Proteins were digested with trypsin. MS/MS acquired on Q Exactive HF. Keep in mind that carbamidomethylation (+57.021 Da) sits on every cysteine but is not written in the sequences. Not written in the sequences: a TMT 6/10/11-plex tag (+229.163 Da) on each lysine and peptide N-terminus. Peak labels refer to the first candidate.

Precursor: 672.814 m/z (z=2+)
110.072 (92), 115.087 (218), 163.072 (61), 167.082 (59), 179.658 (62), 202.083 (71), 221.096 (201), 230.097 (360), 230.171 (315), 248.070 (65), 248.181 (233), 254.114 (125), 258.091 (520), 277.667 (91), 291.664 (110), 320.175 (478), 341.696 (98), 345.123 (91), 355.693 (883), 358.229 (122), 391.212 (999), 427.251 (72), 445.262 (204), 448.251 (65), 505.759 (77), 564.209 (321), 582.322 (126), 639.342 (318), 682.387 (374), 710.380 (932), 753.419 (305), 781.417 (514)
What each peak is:
163.072 → y(2)
564.209 → y(6)
358.229 → b(1)
445.262 → b(2)
582.322 → b(3)
639.342 → b(4)
710.380 → b(5)
781.417 → b(6)
391.212 → b(6)²⁺
202.083 → y(3)-H2O
427.251 → b(2)-H2O
682.387 → a(5)
753.419 → a(6)
230.097 → int. PC-CO
248.070 → int. CS
258.091 → int. PC
345.123 → int. PCS
110.072 → imm(H)
230.171 → intact tag
Candidates:
1) QSHGAAPCSGGS - 99%
Modified residues: only the fixed ones; Explained intensity: 68%; Backbone bonds with an ion: 7 of 11; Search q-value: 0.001; Observed mass: 1343.613 Da; Cleavage: one end was not made by the enzyme